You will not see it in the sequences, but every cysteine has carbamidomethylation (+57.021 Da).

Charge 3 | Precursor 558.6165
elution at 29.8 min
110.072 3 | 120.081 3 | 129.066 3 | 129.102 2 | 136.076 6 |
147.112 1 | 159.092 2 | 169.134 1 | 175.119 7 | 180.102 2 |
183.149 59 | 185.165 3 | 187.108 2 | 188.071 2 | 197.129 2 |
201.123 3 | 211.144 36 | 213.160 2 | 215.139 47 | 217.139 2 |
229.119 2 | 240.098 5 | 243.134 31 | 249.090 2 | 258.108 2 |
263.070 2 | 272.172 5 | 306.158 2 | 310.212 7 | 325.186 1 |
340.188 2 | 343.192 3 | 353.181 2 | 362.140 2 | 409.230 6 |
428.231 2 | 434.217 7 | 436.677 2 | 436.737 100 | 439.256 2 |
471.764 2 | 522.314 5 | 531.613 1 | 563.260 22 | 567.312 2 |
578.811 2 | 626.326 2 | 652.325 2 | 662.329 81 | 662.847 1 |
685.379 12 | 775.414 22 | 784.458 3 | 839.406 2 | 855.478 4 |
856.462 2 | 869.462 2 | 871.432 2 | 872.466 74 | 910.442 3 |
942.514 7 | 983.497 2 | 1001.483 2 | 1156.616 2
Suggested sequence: EQIM(ox)DVSAVYIHPR, 0.90
Mods: oxidation on M4; Theoretical neutral mass: 1672.8243 Da; Precursor error: +2.0 ppm; Explained intensity: 12%; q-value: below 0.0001; Residues the ladder does not order: E1-Q2, D5-V6
Peak labels:
- 110.072: H immonium
- 136.076: Y immonium
- 175.119: y1+
- 240.098: b2-H2O+
- 258.108: b2+
- 272.172: y2+
- 343.192: y5++
- 353.181: b3-H2O+
- 409.230: y3+
- 471.764: y8++
- 522.314: y4+
- 578.811: y10++
- 652.325: y11++
- 685.379: y5+
- 784.458: y6+
- 855.478: y7+
- 942.514: y8+
- 1156.616: y10+
Likely co-fragmented peptide: LEPIVEQMR, 2+, precursor 557.80. Ions: b2+ 243.134, y2+ 306.158, b3+ 340.188, y3+ 434.217, y4+ 563.260, y5+ 662.329, y6+ 775.414, y7+ 872.466

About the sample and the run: Source species: Scophthalmus maximus. Sample details: material: liver lipid droplets; time: 48 hours post-injection; treatment: PBS injection (control). Protease for the digest: trypsin. Recorded with HCD fragmentation (instrument: Q Exactive HF).